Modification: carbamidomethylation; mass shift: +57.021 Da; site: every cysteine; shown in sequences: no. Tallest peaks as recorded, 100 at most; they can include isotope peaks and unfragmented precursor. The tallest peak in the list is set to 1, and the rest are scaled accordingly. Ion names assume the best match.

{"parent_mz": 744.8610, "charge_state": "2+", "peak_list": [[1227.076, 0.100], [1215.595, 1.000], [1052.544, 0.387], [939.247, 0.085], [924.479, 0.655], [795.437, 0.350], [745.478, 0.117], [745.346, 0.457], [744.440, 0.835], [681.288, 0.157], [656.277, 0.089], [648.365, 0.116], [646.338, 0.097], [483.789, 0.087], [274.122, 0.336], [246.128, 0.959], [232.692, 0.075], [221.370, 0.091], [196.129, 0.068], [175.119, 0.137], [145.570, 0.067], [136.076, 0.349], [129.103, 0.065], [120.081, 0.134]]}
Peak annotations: y1 +R = 175.119 | y6 = 648.365 | y7 +F = 795.437 | y8 +E = 924.479 | y9 +Q = 1052.544 | y10 +Y = 1215.595 | b2 +CL = 274.122 | a2 = 246.128 | imm F = 120.081 | imm Y = 136.076
First choice: CLYQEFSTATIR (prob. 99%)
Precursor error: -0.3 ppm
Explained intensity: 65%
Backbone bonds with an ion: 6 of 11
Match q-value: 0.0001
Neutral mass: 1487.707 Da

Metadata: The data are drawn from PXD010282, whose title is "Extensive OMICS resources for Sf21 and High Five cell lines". Species in the dataset: Spodoptera frugiperda and Trichoplusia ni. Sample details: strain: High Five; material: cells; extract: tryptic peptides, high pH reversed-phase prefractionated; method: MaxQuant Andromeda peak list, HCD FTMS. The digesting enzyme was trypsin. These are deconvoluted peaks, so an ion of higher charge, the precursor included, can appear at its 1+ m/z.